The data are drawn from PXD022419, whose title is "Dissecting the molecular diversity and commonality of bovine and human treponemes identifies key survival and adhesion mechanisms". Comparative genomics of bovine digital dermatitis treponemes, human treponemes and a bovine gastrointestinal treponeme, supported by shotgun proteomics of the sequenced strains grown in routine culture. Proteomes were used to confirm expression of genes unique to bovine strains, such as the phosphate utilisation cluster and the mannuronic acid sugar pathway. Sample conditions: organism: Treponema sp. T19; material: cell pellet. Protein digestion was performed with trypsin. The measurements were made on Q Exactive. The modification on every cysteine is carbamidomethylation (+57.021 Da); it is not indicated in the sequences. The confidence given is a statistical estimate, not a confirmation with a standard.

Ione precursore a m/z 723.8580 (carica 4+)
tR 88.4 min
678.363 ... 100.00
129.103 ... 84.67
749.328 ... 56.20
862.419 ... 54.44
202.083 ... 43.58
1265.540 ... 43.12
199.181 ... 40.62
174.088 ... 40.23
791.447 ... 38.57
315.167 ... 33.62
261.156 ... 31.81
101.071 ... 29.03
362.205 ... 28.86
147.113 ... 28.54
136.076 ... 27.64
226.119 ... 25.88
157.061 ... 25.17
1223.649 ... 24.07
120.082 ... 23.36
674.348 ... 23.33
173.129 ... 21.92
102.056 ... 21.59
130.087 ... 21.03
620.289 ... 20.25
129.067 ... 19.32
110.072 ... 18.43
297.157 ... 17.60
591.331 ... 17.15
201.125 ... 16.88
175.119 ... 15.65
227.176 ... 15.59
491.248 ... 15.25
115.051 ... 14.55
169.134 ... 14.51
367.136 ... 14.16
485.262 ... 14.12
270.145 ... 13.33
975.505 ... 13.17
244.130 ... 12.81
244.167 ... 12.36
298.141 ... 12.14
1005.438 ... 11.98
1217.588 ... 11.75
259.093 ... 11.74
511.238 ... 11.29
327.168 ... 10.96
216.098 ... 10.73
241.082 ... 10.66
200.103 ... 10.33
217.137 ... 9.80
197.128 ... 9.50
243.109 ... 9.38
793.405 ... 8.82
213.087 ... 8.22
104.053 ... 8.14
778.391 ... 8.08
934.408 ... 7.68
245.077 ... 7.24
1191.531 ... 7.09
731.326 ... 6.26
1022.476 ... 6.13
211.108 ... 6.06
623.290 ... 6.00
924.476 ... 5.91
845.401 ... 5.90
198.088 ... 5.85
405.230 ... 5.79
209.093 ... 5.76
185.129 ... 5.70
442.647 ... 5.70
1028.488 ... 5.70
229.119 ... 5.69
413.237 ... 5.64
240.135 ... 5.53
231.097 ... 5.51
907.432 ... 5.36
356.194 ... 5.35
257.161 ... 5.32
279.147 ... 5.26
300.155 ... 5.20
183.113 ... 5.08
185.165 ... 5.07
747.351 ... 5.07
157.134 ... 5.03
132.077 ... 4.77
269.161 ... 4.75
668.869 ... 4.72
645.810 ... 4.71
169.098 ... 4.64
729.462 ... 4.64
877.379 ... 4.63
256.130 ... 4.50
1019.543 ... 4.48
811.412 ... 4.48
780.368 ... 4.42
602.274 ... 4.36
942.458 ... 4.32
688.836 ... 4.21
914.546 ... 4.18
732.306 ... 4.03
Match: NSLAQDYRDQQKEVNQLIEEETNK - 0.99
Mods: none
Monoisotopic mass: 2891.3897 Da
Precursor error: +4.6 ppm
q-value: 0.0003
Peak labels: 129.10 y1-H2O; 749.33 y6; 862.42 y7; 202.08 b2; 174.09 a2; 315.17 b3; 261.16 y2; 101.07 Q immonium; 362.21 y3; 147.11 y1; 136.08 Y immonium; 102.06 E immonium; 130.09 y1-NH3; 620.29 y5; 297.16 b3-H2O; 491.25 y4; 485.26 int. LIEE; 975.51 y8; 244.13 y2-NH3; 298.14 b3-NH3; 1191.53 b10; 731.33 y6-H2O; 845.40 y7-NH3; 356.19 int. NQL; 780.37 b13-NH3(2+); 602.27 y5-H2O; 732.31 y6-NH3
Likely co-fragmented peptide: IMEHPVAQDEDLISSVMVR/3 at m/z 723.70, with 175.12 y1; 405.23 y3; 511.24 b4; 591.33 y5; 678.36 y6; 778.39 b7; 791.45 y7